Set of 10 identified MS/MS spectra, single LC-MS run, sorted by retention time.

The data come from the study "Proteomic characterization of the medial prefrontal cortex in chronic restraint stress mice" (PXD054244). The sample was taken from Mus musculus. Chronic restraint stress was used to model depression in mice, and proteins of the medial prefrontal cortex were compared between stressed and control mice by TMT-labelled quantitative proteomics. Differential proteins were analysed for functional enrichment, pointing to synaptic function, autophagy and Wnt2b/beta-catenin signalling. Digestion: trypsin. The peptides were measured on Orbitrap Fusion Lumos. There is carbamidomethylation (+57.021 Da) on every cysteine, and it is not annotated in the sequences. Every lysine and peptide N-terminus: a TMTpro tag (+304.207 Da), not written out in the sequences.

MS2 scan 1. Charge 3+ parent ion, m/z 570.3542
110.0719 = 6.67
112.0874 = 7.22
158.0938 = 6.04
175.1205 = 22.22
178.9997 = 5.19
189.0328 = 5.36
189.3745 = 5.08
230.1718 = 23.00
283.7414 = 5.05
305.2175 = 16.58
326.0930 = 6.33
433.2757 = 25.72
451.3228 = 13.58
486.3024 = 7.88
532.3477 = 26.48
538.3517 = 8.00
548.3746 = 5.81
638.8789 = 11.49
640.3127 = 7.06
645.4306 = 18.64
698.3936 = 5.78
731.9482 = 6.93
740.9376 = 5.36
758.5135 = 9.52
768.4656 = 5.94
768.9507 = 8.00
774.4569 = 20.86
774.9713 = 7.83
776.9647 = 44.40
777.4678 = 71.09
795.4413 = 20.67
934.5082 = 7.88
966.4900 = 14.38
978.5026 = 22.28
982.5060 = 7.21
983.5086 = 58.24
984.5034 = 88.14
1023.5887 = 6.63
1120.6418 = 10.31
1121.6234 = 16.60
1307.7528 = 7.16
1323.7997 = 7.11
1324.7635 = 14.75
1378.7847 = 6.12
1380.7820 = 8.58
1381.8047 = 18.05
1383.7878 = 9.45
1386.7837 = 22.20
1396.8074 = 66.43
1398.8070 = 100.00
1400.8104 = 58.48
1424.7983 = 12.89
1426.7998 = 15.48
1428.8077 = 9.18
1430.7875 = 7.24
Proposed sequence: QVLIRPCSK
Posterior probability: 90%
Chemical formula: C63[13C]14H135N17[15N]4O19S; Precursor neutral mass: 1708.041 Da
Annotation: 112.09 immonium R-NH3 | 305.22 tag ion | 433.28 b1 | 451.32 y1 | 532.35 b2 | 538.35 y2 | 645.43 b3 | 698.39 y3 | 758.51 b4 | 795.44 y4 | 934.51 y5-NH3

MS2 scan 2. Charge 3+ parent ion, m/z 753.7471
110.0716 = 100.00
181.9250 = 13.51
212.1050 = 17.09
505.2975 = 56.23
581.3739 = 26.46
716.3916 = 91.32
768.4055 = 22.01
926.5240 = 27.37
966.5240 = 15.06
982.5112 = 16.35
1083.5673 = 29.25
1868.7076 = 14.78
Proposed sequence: EAPNPIHLTVDTGLQHGR
Posterior probability: 90%
Chemical formula: C92[13C]7H160N28[15N]2O30; Precursor neutral mass: 2258.219 Da
Annotation: 110.07 immonium H | 212.11 int. PN | 505.30 b2 | 716.39 b4 | 768.41 y7 | 926.52 b6 | 982.51 y9 | 1083.57 y10

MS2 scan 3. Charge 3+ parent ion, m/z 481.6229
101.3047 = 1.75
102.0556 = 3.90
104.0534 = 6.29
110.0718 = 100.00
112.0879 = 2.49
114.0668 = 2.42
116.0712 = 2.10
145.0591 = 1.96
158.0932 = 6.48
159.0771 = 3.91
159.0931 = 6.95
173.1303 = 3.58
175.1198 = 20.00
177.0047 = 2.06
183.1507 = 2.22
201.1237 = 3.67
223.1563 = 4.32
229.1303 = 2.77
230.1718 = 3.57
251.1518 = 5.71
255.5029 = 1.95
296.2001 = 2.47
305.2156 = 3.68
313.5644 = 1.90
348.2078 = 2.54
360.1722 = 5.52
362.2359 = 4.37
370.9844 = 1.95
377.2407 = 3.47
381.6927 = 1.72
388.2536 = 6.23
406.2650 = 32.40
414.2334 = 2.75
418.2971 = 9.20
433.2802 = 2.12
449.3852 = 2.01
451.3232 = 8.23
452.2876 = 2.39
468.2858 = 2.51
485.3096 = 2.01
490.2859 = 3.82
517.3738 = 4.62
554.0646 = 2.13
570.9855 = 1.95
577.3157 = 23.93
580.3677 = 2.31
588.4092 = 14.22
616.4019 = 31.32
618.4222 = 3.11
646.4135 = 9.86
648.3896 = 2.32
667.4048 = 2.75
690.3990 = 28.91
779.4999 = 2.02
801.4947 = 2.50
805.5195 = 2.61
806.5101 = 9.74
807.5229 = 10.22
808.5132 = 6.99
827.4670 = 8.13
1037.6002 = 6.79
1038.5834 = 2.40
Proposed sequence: TPLHLSIMAR
Posterior probability: 99%
Chemical formula: C58[13C]7H112N16[15N]2O16S; Precursor neutral mass: 1441.847 Da
Annotation: 104.05 immonium M | 110.07 immonium H | 112.09 immonium R-NH3 | 158.09 y1-NH3 | 173.13 int. LS-CO | 175.12 y1 | 201.12 int. LS | 223.16 int. LH-CO | 229.13 y2-NH3 | 251.15 int. LH | 305.22 tag ion | 348.21 int. PLH | 360.17 y3-NH3 | 406.27 b1 | 414.23 y7^2 | 468.29 b6-H2O^2 | 485.31 b2-H2O | 490.29 y4 | 577.32 y5 | 588.41 a3 | 616.40 b3 | 690.40 y6 | 827.47 y7 | 1037.60 y9

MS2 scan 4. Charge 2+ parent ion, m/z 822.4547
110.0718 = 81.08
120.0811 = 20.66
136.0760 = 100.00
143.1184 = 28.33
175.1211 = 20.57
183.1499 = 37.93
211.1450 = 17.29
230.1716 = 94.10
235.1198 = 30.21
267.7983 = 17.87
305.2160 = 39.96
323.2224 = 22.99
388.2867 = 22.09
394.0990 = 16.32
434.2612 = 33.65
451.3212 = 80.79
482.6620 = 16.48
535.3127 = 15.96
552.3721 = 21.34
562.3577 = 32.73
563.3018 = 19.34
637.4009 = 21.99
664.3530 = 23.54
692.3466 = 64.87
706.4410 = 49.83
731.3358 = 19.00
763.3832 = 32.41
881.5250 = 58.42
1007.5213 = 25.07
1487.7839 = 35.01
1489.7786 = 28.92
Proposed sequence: EEEAPFWK
Posterior probability: 99%
Chemical formula: C65[13C]14H116N12[15N]4O21; Precursor neutral mass: 1642.895 Da
Annotation: 120.08 immonium F | 305.22 tag ion | 434.26 b1 | 451.32 y1 | 535.31 a2 | 563.30 b2 | 637.40 y2 | 664.35 a3 | 692.35 b3 | 763.38 b4 | 881.53 y4

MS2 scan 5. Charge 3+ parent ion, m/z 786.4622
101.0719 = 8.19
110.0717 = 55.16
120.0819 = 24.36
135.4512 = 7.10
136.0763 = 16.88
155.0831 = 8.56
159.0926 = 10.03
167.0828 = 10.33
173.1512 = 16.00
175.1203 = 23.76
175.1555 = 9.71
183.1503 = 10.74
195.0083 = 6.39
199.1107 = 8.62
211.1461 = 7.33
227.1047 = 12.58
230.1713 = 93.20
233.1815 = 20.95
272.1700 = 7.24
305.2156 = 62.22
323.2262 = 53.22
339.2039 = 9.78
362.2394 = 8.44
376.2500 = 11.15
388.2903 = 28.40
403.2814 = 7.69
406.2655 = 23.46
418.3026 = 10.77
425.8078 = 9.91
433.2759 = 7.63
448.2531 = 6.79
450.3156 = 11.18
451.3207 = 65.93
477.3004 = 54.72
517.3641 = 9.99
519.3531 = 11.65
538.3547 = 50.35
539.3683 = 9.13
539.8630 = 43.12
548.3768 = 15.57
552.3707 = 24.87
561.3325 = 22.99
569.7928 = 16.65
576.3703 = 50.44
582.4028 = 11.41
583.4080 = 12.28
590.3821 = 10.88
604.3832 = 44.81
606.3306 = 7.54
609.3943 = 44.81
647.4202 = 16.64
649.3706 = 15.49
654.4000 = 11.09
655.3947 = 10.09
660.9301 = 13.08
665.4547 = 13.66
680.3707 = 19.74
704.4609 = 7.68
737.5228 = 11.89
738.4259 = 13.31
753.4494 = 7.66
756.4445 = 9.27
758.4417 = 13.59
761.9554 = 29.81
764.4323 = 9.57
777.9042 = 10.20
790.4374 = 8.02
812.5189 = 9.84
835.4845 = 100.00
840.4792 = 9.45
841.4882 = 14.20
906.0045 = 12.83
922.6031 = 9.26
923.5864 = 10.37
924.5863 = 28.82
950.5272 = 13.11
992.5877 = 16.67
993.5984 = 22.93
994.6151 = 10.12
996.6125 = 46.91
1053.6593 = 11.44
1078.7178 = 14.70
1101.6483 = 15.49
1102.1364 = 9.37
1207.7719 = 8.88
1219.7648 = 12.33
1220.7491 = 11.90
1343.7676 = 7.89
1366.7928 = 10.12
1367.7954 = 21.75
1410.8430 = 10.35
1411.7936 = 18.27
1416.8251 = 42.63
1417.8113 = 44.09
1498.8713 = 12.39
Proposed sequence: KLLDELSDPEASK
Posterior probability: 90%
Chemical formula: C86[13C]21H180N18[15N]6O33; Precursor neutral mass: 2356.365 Da
Annotation: 305.22 tag ion | 425.81 b2^2 | 451.32 y1 | 538.35 y2 | 539.86 b4^2 | 604.38 b5^2 | 609.39 y3 | 660.93 b6^2 | 737.52 b1 | 738.43 y4 | 753.45 b8-NH3^2 | 761.96 b8^2 | 835.48 y5 | 950.53 y6 | 1078.72 b4 | 1207.77 b5

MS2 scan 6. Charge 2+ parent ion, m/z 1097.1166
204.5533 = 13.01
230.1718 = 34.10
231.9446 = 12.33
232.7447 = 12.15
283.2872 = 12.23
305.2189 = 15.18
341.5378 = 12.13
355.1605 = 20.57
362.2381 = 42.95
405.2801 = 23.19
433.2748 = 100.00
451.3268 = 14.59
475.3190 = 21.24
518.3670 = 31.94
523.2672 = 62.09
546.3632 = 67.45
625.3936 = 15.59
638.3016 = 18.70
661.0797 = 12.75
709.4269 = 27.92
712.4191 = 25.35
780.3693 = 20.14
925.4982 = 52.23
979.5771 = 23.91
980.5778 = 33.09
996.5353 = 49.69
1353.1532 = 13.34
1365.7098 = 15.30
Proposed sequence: GAIPWGNDVGPLSSSK
Posterior probability: 90%
Chemical formula: C86[13C]14H159N21[15N]4O29; Precursor neutral mass: 2192.219 Da
Annotation: 305.22 tag ion | 362.24 b1 | 405.28 a2 | 433.27 b2 | 451.33 y1 | 518.37 a3 | 546.36 b3 | 625.39 y3 | 712.42 y4 | 979.58 y7

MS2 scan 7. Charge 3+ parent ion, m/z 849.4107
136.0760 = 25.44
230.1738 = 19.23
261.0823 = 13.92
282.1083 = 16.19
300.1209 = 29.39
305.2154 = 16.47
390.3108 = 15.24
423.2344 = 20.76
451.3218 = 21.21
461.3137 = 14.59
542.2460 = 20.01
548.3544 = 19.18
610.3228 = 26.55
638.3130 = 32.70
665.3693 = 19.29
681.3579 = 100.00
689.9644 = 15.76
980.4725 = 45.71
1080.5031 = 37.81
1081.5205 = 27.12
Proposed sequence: SMSAPSDLEMIGNEDLEFTR
Posterior probability: 90%
Chemical formula: C101[13C]7H173N25[15N]2O39S2; Precursor neutral mass: 2545.210 Da
Annotation: 282.11 int. PSD-H2O | 300.12 int. PSD | 305.22 tag ion | 423.23 y3 | 542.25 int. PSDLE | 610.32 b3 | 665.37 y5 | 681.36 b4 | 980.47 b7 | 1080.50 y9

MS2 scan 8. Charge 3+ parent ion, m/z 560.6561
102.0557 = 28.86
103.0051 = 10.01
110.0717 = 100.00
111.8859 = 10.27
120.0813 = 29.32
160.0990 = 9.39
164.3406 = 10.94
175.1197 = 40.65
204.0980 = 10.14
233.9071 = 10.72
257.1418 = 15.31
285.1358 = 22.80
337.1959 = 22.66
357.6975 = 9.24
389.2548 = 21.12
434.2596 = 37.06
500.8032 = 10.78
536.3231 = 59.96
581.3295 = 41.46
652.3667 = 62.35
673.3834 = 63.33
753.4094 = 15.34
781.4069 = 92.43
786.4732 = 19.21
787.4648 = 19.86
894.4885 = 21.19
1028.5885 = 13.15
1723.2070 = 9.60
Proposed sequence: EFAEILHFTLR
Posterior probability: 99%
Chemical formula: C73[13C]7H123N17[15N]2O20; Precursor neutral mass: 1678.946 Da
Annotation: 102.06 immonium E | 110.07 immonium H | 120.08 immonium F | 175.12 y1 | 257.14 int. HF-CO | 285.14 int. HF | 337.20 y5^2 | 389.25 y3 | 434.26 b1 | 536.32 y4 | 581.33 b2 | 652.37 b3 | 673.38 y5 | 753.41 b10^2 | 781.41 b4 | 786.47 y6 | 894.49 b5 | 1028.59 y8

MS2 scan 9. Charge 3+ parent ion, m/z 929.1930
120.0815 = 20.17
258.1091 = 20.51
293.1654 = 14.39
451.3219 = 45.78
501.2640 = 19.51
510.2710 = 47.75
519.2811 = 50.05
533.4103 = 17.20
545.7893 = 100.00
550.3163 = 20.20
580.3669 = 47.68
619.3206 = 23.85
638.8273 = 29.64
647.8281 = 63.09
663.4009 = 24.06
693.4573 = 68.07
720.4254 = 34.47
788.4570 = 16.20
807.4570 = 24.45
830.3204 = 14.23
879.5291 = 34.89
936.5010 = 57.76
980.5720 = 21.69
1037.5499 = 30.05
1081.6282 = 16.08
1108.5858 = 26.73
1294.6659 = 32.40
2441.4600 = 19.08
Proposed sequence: ASSLGSETAEGIVVVTTWIEK
Posterior probability: 99%
Chemical formula: C112[13C]14H207N25[15N]4O40; Precursor neutral mass: 2784.557 Da
Annotation: 258.11 int. AEG | 451.32 y1 | 550.32 b3 | 580.37 y2 | 663.40 b4 | 693.46 y3 | 720.43 b5 | 807.46 b6 | 879.53 y4 | 936.50 b7 | 980.57 y5 | 1037.55 b8 | 1081.63 y6 | 1108.59 b9

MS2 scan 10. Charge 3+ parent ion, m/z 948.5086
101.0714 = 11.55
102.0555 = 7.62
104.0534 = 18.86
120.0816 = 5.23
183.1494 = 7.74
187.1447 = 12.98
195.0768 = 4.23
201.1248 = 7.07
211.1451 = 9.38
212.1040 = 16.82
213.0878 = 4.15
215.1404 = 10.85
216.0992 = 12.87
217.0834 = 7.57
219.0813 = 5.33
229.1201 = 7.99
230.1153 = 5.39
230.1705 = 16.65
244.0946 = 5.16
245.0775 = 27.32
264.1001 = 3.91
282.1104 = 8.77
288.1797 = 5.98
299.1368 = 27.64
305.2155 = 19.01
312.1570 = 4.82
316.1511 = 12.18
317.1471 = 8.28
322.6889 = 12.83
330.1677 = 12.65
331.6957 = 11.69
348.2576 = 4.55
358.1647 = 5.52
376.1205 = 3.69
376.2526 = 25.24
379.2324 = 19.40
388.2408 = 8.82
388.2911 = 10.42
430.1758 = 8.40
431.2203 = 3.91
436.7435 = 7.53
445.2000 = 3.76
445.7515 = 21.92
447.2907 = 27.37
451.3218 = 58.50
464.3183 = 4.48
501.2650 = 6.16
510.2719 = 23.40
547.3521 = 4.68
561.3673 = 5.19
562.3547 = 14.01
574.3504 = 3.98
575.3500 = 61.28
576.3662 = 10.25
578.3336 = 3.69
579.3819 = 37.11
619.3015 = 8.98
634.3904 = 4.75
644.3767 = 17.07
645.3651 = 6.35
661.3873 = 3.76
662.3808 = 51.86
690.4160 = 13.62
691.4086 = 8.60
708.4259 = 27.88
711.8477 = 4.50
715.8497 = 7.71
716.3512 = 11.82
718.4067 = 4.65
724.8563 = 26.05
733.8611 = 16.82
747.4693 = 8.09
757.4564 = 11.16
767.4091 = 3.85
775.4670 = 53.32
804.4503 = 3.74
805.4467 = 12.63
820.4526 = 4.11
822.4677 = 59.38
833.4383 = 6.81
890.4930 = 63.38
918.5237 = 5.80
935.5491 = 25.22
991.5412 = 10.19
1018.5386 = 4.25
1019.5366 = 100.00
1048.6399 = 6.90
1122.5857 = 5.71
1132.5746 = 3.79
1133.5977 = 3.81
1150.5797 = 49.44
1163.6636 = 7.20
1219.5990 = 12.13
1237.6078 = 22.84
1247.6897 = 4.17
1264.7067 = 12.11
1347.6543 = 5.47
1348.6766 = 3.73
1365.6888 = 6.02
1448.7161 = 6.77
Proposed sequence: AAQSLDEMSQTITDLLNEQK
Posterior probability: 99%
Chemical formula: C108[13C]14H205N27[15N]4O43S; Precursor neutral mass: 2842.504 Da
Annotation: 101.07 immonium Q | 102.06 immonium E | 104.05 immonium M | 187.14 int. TI-CO | 201.12 int. SL | 212.10 int. QT-H2O | 215.14 int. TI | 216.10 int. QS | 217.08 int. TD | 219.08 int. MS | 229.12 int. LD | 230.12 int. QT | 244.09 int. NE | 245.08 int. DE | 299.14 int. SQT-H2O | 305.22 tag ion | 312.16 int. ITD-H2O | 316.15 int. SLD | 317.15 int. SQT | 330.17 int. ITD | 348.26 a1 | 358.16 int. LDE | 376.12 int. DEM | 376.25 b1 | 447.29 b2 | 451.32 y1 | 547.35 a3 | 561.37 y2-H2O | 562.35 y2-NH3 | 575.35 b3 | 579.38 y2 | 634.39 a4 | 644.38 b4-H2O | 662.38 b4 | 690.42 y3-H2O | 708.43 y3 | 747.47 a5 | 757.46 b5-H2O | 775.47 b5 | 804.45 y4-H2O | 805.45 y4-NH3 | 822.47 y4 | 890.49 b6 | 918.52 y5-NH3 | 935.55 y5 | 991.54 a7 | 1019.54 b7 | 1048.64 y6 | 1122.59 a8 | 1132.57 b8-H2O | 1150.58 b8 | 1163.66 y7 | 1219.60 b9-H2O | 1237.61 b9 | 1247.69 y8-NH3 | 1264.71 y8 | 1347.65 b10-H2O | 1448.72 b11-H2O